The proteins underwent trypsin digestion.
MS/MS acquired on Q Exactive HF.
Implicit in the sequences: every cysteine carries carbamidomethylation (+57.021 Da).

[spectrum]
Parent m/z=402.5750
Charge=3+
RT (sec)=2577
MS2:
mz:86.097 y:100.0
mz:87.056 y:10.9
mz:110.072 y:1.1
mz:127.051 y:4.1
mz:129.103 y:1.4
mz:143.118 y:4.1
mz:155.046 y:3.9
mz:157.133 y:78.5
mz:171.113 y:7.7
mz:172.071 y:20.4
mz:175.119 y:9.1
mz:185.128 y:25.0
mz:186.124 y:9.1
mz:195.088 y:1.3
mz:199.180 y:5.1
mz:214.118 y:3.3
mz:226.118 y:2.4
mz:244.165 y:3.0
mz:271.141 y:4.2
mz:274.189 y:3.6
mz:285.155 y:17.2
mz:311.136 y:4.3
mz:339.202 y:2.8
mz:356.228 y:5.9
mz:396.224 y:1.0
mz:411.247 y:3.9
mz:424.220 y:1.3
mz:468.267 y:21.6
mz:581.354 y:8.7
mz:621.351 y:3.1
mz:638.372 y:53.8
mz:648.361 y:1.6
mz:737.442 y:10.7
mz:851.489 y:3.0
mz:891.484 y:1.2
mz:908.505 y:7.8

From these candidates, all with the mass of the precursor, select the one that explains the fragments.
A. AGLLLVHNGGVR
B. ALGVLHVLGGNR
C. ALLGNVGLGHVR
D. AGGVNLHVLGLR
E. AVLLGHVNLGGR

C
Matched b and y ions per candidate: 3 for A, 2 for B, 10 for C, 2 for D and 2 for E.

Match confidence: 0.99
Peak annotations:
immonium L/I 86.097
immonium N 87.056
immonium H 110.072
int LG-CO 143.118
a2 157.133
int LG 171.113
int GN 172.071
y1 175.119
b2 185.128
int NV-CO 186.124
int GH 195.088
int NV 214.118
int GNV 271.141
y2 274.189
int LGN 285.155
y3 411.247
y4 468.267
y5 581.354
y6-NH3 621.351
y6 638.372
y7 737.442
y8 851.489
y9-NH3 891.484
y9 908.505